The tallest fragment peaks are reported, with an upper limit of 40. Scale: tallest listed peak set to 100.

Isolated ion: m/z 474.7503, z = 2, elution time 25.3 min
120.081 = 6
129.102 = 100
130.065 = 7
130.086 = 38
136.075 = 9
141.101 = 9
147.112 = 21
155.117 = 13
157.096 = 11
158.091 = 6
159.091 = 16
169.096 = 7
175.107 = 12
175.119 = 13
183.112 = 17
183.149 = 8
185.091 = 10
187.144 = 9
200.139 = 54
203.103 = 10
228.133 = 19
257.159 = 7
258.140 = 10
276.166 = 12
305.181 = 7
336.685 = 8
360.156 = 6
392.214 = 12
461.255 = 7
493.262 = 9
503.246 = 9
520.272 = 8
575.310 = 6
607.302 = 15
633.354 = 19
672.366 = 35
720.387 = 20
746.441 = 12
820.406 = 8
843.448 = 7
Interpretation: unassigned
Neutral mass: 947.486 Da

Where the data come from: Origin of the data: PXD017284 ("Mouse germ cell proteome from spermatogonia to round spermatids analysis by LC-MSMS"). Species sampled: Mus musculus. enzyme=trypsin. Spectra were acquired by HCD fragmentation; the instrument was Q Exactive HF.